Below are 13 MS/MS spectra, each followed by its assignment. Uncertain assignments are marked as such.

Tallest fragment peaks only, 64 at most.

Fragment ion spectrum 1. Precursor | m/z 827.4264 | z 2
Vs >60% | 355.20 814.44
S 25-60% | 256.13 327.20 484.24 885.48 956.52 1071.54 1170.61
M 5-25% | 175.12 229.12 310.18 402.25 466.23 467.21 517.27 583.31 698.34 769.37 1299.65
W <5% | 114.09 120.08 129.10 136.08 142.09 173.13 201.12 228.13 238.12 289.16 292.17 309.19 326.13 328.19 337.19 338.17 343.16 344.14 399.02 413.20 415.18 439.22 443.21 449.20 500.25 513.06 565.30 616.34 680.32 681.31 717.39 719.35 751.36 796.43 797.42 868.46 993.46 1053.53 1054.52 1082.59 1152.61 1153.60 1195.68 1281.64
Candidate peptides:
  (+27.99)-LNVEVDAAPTVDLNR - probable, 85%
Monoisotopic mass: 1652.8370 Da | Protein's organism: Homo sapiens | Precursor neutral mass: 1652.838 Da | Residues the ladder does not order: none
Fragment ions: 175.12 [y1], 289.16 [y2], 402.25 [y3], 517.27 [y4], 616.34 [y5], 717.39 [y6], 814.44 [y7], 885.48 [y8], 956.52 [y9], 1071.54 [y10], 1170.61 [y11], 1299.65 [y12], 142.09 [b1], 256.13 [b2], 355.20 [b3], 484.24 [b4], 583.31 [b5], 698.34 [b6], 769.37 [b7], 500.25 [y4-NH3], 796.43 [y7-H2O], 797.42 [y7-NH3], 868.46 [y8-NH3], 1053.53 [y10-H2O], 1054.52 [y10-NH3], 1152.61 [y11-H2O], 1281.64 [y12-H2O], 238.12 [b2-H2O], 337.19 [b3-H2O], 338.17 [b3-NH3], 466.23 [b4-H2O], 467.21 [b4-NH3], 565.30 [b5-H2O], 680.32 [b6-H2O], 681.31 [b6-NH3], 751.36 [b7-H2O], 114.09 [a1], 228.13 [a2], 327.20 [a3], 173.13 [int. TV-CO], 201.12 [int. TV], 229.12 [int. VE], 310.18 [int. VEV-H2O], 326.13 [int. EVD-H2O], 328.19 [int. VEV], 343.16 [int. NVE], 344.14 [int. EVD], 413.20 [int. PTVD], 415.18 [int. EVDA], 443.21 [int. VEVD]

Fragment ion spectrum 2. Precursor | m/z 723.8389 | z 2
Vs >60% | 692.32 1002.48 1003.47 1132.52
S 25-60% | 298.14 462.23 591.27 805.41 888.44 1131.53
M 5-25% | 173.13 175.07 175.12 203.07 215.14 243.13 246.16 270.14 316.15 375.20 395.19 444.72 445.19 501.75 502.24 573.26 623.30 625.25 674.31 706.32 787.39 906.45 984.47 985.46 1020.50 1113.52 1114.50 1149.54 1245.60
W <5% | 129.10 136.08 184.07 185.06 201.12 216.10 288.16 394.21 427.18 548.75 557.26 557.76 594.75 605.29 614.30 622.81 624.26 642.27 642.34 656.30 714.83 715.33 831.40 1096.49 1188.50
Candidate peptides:
  DSLENT(-18.01)LTESEAR - probable, 90%
Monoisotopic mass: 1445.6634 Da | Precursor neutral mass: 1445.663 Da | Residues the ladder does not order: D1-S2
Fragment ions: 175.12 [y1], 246.16 [y2], 375.20 [y3], 462.23 [y4], 591.27 [y5], 692.32 [y6], 805.41 [y7], 888.44 [y8], 444.72 [y8 2+], 1002.48 [y9], 501.75 [y9 2+], 1131.53 [y10], 622.81 [y11 2+], 203.07 [b2], 316.15 [b3], 445.19 [b4], 642.27 [b6], 573.26 [y5-H2O], 674.31 [y6-H2O], 787.39 [y7-H2O], 984.47 [y9-H2O], 1113.52 [y10-H2O], 1114.50 [y10-NH3], 557.26 [y10-H2O 2+], 557.76 [y10-NH3 2+], 614.30 [y11-NH3 2+], 185.06 [b2-H2O], 298.14 [b3-H2O], 427.18 [b4-H2O], 624.26 [b6-H2O], 625.25 [b6-NH3], 175.07 [a2], 288.16 [a3], 714.83 [parent-H2O 2+], 715.33 [parent-NH3 2+], 173.13 [int. SL-CO], 201.12 [int. SL], 215.14 [int. LT], 243.13 [int. LE]

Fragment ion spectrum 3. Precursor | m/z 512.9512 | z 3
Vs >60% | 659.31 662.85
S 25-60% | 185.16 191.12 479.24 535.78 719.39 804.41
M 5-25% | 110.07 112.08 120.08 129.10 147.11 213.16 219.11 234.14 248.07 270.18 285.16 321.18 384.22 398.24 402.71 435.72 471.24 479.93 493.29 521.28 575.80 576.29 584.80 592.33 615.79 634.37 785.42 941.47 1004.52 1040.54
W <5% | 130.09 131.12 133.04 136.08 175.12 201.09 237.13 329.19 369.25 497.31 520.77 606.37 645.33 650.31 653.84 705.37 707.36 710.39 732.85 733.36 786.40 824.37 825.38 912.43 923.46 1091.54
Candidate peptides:
  VLK(+27.99)QVHPDTGISSK - probable, 90%
Monoisotopic mass: 1535.8308 Da | Precursor neutral mass: 1535.832 Da | Residues the ladder does not order: T9-I11
Fragment ions: 147.11 [y1], 234.14 [y2], 321.18 [y3], 592.33 [y6], 707.36 [y7], 804.41 [y8], 402.71 [y8 2+], 941.47 [y9], 471.24 [y9 2+], 1040.54 [y10], 520.77 [y10 2+], 584.80 [y11 2+], 662.85 [y12 2+], 719.39 [y13 2+], 479.93 [y13 3+], 213.16 [b2], 369.25 [b3], 497.31 [b4], 129.10 [y1-H2O], 130.09 [y1-NH3], 786.40 [y8-H2O], 923.46 [y9-H2O], 575.80 [y11-H2O 2+], 576.29 [y11-NH3 2+], 653.84 [y12-H2O 2+], 710.39 [y13-H2O 2+], 185.16 [a2], 237.13 [int. VH], 270.18 [int. LK(+27.99)], 285.16 [int. K(+27.99)Q], 384.22 [int. K(+27.99)QV], 398.24 [int. LK(+27.99)Q], 521.28 [int. K(+27.99)QVH], 110.07 [imm H]

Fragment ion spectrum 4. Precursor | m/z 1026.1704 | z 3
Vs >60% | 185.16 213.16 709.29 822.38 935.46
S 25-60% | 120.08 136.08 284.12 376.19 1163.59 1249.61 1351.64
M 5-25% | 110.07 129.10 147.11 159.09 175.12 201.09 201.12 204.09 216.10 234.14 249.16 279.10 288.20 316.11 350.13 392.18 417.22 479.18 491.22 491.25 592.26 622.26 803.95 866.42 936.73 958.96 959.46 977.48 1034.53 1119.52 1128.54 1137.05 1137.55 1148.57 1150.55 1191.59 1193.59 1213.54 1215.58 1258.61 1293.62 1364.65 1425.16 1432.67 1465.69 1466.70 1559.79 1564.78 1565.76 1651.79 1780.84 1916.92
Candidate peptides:
  VLYDAEIS(+27.99)QIHQSVTDTNVILSMDNSR - probable, 85%
Monoisotopic mass: 3075.4819 Da | Protein's organism: Homo sapiens | Precursor neutral mass: 3075.489 Da | Residues the ladder does not order: V1-L2, Y3-D4, A5-E6, S8-I10, H11-Q12, N25-S26
Fragment ions: 175.12 [y1], 376.19 [y3], 491.22 [y4], 622.26 [y5], 709.29 [y6], 822.38 [y7], 935.46 [y8], 1034.53 [y9], 1148.57 [y10], 1249.61 [y11], 1364.65 [y12], 1465.69 [y13], 1564.78 [y14], 1651.79 [y15], 1916.92 [y17], 958.96 [y17 2+], 1137.05 [y20 2+], 1193.59 [y21 2+], 1432.67 [y25 2+], 213.16 [b2], 491.25 [b4], 1128.54 [y20-NH3 2+], 185.16 [a2], 201.09 [int. AE], 201.12 [int. VT], 216.10 [int. QS], 279.10 [int. YD], 316.11 [int. DAE], 350.13 [int. YDA], 392.18 [int. LYD], 479.18 [int. YDAE], 110.07 [imm H], 136.08 [imm Y], 959.46 [y17 2+ iso1], 1137.55 [y20 2+ iso1], 1466.70 [y13 iso1]

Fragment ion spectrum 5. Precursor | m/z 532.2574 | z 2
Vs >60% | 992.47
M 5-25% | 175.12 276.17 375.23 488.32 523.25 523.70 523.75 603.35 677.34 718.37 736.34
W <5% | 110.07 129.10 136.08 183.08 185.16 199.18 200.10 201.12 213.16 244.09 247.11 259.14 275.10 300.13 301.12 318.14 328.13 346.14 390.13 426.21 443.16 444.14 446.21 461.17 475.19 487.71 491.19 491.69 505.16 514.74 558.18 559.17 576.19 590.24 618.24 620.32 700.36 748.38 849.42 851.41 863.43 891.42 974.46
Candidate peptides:
  AQ(-17.03)YDDIVTR - favoured, 70%
Precursor neutral mass: 1062.500 Da
Fragment ions: 175.12 [y1], 276.17 [y2], 375.23 [y3], 488.32 [y4], 603.35 [y5], 718.37 [y6], 992.47 [y8], 183.08 [b2], 346.14 [b3], 461.17 [b4], 576.19 [b5], 259.14 [y2-NH3], 700.36 [y6-H2O], 863.43 [y7-H2O], 974.46 [y8-H2O], 328.13 [b3-H2O], 443.16 [b4-H2O], 444.14 [b4-NH3], 558.18 [b5-H2O], 559.17 [b5-NH3], 318.14 [a3], 523.25 [parent-H2O 2+], 523.75 [parent-NH3 2+], 185.16 [int. IV-CO], 201.12 [int. VT], 213.16 [int. IV], 247.11 [int. Q(-17.03)Y-CO], 275.10 [int. Q(-17.03)Y], 390.13 [int. Q(-17.03)YD], 505.16 [int. Q(-17.03)YDD], 136.08 [imm Y]

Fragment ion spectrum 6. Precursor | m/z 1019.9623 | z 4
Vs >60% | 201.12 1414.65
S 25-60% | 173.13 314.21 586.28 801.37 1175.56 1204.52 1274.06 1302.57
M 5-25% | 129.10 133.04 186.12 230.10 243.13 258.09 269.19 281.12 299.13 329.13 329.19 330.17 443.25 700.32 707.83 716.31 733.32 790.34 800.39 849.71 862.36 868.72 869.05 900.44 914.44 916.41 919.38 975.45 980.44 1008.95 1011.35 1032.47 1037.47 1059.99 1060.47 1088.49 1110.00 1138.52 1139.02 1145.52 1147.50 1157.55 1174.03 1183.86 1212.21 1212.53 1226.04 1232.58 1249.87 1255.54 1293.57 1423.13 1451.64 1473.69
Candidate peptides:
  SLLESEDC(+57.02)KLPSNPC(+57.02)ATTNAC(+57.02)EK(+57.02)PIGSC(+57.02)VTNPC(+57.02)GPR - favoured, 70%
Precursor neutral mass: 4075.820 Da
Fragment ions: 329.19 [y3], 586.28 [y5], 700.32 [y6], 801.37 [y7], 900.44 [y8], 1060.47 [y9], 1147.50 [y10], 1204.52 [y11], 1414.65 [y13], 707.83 [y13 2+], 800.39 [y14 2+], 980.44 [y17 2+], 1037.47 [y18 2+], 1138.52 [y20 2+], 1174.03 [y21 2+], 1302.57 [y23 2+], 868.72 [y23 3+], 1451.64 [y26 2+], 1212.21 [y32 3+], 201.12 [b2], 314.21 [b3], 443.25 [b4], 1175.56 [b10], 1473.69 [b13], 1293.57 [y23-H2O 2+], 1157.55 [b10-H2O], 173.13 [a2], 230.10 [int. PC(+57.02)-CO], 243.13 [int. LE], 258.09 [int. PC(+57.02)], 281.12 [int. PSN-H2O], 299.13 [int. PSN], 329.13 [int. PC(+57.02)A], 330.17 [int. LES], 133.04 [imm C(cam)], 869.05 [y23 3+ iso1], 1139.02 [y20 2+ iso1]

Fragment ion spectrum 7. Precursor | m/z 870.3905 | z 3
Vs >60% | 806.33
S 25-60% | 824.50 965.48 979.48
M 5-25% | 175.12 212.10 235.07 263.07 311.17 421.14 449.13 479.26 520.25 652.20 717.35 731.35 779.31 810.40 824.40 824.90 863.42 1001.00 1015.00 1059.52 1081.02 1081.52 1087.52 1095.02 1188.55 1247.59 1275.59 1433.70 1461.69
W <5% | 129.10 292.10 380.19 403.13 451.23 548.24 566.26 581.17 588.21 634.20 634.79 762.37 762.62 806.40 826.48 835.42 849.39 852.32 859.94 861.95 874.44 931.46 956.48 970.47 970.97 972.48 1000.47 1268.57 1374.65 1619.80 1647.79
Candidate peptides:
  M(+15.99)SGEC(+57.02)APNVSVSVSTSHTTISGGGS(+27.99)R - outside chance, 25%
  M(+15.99)SGEC(+57.02)APNVSVSVSTSHTTIS(+27.99)GGGSR - outside chance, 25%
  M(+15.99)SGEC(+57.02)APNVSVSVSTSHTT(+27.99)ISGGGSR - outside chance, 10%
  M(+15.99)SGEC(+57.02)APNVSVSVSTS(+27.99)HTTISGGGSR - outside chance, 10%
Too few site-determining ions to place the modification firmly.
Precursor neutral mass: 2608.150 Da
Fragment ions for the first candidate: 175.12 [y1], 548.24 [y6], 762.37 [y8], 863.42 [y9], 1000.47 [y10], 1087.52 [y11], 1188.55 [y12], 1275.59 [y13], 1374.65 [y14], 1461.69 [y15], 731.35 [y15 2+], 1647.79 [y17], 824.40 [y17 2+], 979.48 [y20 2+], 1015.00 [y21 2+], 1095.02 [y22 2+], 235.07 [b2], 292.10 [b3], 421.14 [b4], 581.17 [b5], 652.20 [b6], 970.47 [y20-H2O 2+], 970.97 [y20-NH3 2+], 403.13 [b4-H2O], 588.21 [b6-CH4SO], 634.20 [b6-H2O], 311.17 [int. PNV], 824.90 [y17 2+ iso1]

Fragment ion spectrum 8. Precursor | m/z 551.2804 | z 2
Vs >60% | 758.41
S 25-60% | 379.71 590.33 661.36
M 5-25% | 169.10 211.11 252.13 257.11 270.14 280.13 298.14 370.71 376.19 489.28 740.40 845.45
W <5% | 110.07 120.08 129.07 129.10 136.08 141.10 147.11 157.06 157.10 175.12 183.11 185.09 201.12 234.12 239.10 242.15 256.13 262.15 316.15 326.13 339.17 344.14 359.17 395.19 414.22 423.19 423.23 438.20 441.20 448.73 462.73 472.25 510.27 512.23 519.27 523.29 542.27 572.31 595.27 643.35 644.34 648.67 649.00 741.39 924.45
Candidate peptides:
  (+27.99)-LDSPSRSPSK - uncertain, 40%
Precursor neutral mass: 1100.546 Da
Fragment ions: 147.11 [y1], 661.36 [y6], 758.41 [y7], 379.71 [y7 2+], 845.45 [y8], 423.23 [y8 2+], 257.11 [b2], 344.14 [b3], 441.20 [b4], 129.10 [y1-H2O], 643.35 [y6-H2O], 740.40 [y7-H2O], 741.39 [y7-NH3], 370.71 [y7-H2O 2+], 414.22 [y8-H2O 2+], 239.10 [b2-H2O], 326.13 [b3-H2O], 423.19 [b4-H2O], 316.15 [a3], 542.27 [parent-H2O 2+], 157.10 [int. SP-CO], 185.09 [int. SP]

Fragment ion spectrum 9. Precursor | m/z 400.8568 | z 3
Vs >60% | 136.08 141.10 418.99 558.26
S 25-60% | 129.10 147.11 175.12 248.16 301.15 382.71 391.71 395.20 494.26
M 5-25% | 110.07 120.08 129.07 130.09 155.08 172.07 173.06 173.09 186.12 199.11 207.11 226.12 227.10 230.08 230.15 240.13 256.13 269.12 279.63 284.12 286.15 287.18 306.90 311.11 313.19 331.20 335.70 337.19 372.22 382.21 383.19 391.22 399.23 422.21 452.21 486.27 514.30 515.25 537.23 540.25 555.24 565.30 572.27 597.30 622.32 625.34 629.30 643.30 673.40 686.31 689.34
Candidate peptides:
  K(+57.02)DVDGAYM(+15.99)TK - uncertain, 45%
  (+57.02)-KDVDGAYM(+15.99)TK - outside chance, 25%
Too few site-determining ions to place the modification firmly.
Precursor neutral mass: 1199.549 Da
Fragment ions for the first candidate: 147.11 [y1], 248.16 [y2], 395.20 [y3], 558.26 [y4], 279.63 [y4 2+], 629.30 [y5], 686.31 [y6], 301.15 [b2], 515.25 [b4], 572.27 [b5], 643.30 [b6], 129.10 [y1-H2O], 130.09 [y1-NH3], 230.15 [y2-H2O], 331.20 [y3-CH4SO], 494.26 [y4-CH4SO], 540.25 [y4-H2O], 565.30 [y5-CH4SO], 622.32 [y6-CH4SO], 284.12 [b2-NH3], 382.21 [b3-H2O], 383.19 [b3-NH3], 555.24 [b5-NH3], 372.22 [a3], 136.08 [imm Y]

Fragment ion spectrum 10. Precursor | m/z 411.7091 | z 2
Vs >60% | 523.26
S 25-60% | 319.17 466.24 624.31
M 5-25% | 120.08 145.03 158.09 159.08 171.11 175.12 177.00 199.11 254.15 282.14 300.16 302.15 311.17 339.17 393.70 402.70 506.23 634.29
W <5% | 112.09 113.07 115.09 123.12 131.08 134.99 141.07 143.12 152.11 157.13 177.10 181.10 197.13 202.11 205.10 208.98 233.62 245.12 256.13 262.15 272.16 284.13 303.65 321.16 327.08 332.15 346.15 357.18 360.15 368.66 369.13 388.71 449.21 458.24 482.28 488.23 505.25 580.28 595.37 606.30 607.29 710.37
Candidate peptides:
  (+27.99)-GLTGFGSR - probable, 90%
Monoisotopic mass: 821.4032 Da | Protein's organism: Homo sapiens | Precursor neutral mass: 821.404 Da | Residues the ladder does not order: G1-L2
Fragment ions: 175.12 [y1], 262.15 [y2], 319.17 [y3], 466.24 [y4], 233.62 [y4 2+], 523.26 [y5], 624.31 [y6], 199.11 [b2], 300.16 [b3], 357.18 [b4], 158.09 [y1-NH3], 245.12 [y2-NH3], 302.15 [y3-NH3], 449.21 [y4-NH3], 505.25 [y5-H2O], 506.23 [y5-NH3], 606.30 [y6-H2O], 303.65 [y6-H2O 2+], 181.10 [b2-H2O], 282.14 [b3-H2O], 339.17 [b4-H2O], 171.11 [a2], 272.16 [a3], 402.70 [parent-H2O 2+], 131.08 [int. TG-CO], 141.07 [int. TG-H2O], 159.08 [int. TG], 177.10 [int. GF-CO], 205.10 [int. GF], 112.09 [imm R-NH3], 120.08 [imm F]

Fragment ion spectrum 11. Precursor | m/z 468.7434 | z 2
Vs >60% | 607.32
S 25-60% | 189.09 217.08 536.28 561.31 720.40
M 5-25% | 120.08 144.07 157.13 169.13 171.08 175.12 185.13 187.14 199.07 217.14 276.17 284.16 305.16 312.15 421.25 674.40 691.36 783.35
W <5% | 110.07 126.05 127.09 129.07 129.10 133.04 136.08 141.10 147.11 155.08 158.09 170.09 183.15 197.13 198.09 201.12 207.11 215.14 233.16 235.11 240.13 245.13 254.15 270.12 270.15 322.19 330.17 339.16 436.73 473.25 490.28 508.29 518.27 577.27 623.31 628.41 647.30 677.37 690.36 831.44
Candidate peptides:
  DTLAS(+27.99)VFR - probable, 90%
Monoisotopic mass: 935.4712 Da | Protein's organism: Homo sapiens | Precursor neutral mass: 935.472 Da | Residues the ladder does not order: D1-T2
Fragment ions: 175.12 [y1], 322.19 [y2], 421.25 [y3], 536.28 [y4], 607.32 [y5], 720.40 [y6], 217.08 [b2], 330.17 [b3], 158.09 [y1-NH3], 305.16 [y2-NH3], 518.27 [y4-H2O], 199.07 [b2-H2O], 312.15 [b3-H2O], 189.09 [a2], 157.13 [int. LA-CO], 185.13 [int. LA], 187.14 [int. TL-CO], 197.13 [int. TL-H2O], 215.14 [int. TL], 120.08 [imm F]

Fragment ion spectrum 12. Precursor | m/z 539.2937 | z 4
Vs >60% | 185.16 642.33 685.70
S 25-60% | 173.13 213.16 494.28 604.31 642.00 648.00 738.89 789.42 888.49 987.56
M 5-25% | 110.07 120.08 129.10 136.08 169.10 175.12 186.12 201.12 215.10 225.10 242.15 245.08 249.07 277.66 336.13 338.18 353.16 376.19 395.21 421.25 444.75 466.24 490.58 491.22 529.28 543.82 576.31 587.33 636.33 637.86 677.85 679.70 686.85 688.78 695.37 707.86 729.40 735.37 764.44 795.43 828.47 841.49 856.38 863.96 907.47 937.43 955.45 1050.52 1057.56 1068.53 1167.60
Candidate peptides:
  VLQSHISDTSVVVK(+57.02)LDNSR - probable, 90%
Monoisotopic mass: 2153.1440 Da | Protein's organism: Homo sapiens | Precursor neutral mass: 2153.146 Da | Residues the ladder does not order: N17-S18
Fragment ions: 175.12 [y1], 376.19 [y3], 491.22 [y4], 604.31 [y5], 789.42 [y6], 395.21 [y6 2+], 888.49 [y7], 444.75 [y7 2+], 987.56 [y8], 494.28 [y8 2+], 543.82 [y9 2+], 587.33 [y10 2+], 637.86 [y11 2+], 695.37 [y12 2+], 738.89 [y13 2+], 795.43 [y14 2+], 863.96 [y15 2+], 576.31 [y15 3+], 907.47 [y16 2+], 648.00 [y17 3+], 685.70 [y18 3+], 213.16 [b2], 1068.53 [b10], 1167.60 [b11], 1050.52 [b10-H2O], 185.16 [a2], 173.13 [int. IS-CO], 201.12 [int. IS], 225.10 [int. SH], 242.15 [int. LQ], 338.18 [int. SHI], 353.16 [int. QSH], 466.24 [int. LQSH], 110.07 [imm H]

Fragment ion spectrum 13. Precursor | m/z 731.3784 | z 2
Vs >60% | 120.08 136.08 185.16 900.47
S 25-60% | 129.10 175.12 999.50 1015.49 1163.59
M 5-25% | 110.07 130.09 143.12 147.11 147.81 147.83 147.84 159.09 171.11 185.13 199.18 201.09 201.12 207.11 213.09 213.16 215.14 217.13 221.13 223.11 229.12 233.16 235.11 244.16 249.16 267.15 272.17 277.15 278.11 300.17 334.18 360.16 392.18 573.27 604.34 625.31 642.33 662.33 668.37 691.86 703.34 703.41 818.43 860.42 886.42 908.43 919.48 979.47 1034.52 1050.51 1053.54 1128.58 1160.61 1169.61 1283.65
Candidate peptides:
  VAYLDPLELS(+27.99)EGK - outside chance, 25%
Precursor neutral mass: 1460.742 Da
Fragment ions: 147.11 [y1], 900.47 [y8], 1015.49 [y9], 1128.58 [y10], 171.11 [b2], 334.18 [b3], 129.10 [y1-H2O], 130.09 [y1-NH3], 143.12 [a2], 392.18 [int. YLD], 136.08 [imm Y]

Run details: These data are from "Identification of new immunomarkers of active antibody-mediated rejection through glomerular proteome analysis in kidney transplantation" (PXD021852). organism=Homo sapiens. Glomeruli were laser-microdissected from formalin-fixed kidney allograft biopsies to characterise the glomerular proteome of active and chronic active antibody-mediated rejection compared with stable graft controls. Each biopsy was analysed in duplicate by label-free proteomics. The peptides result from digestion with trypsin. MS used: Orbitrap Fusion Lumos.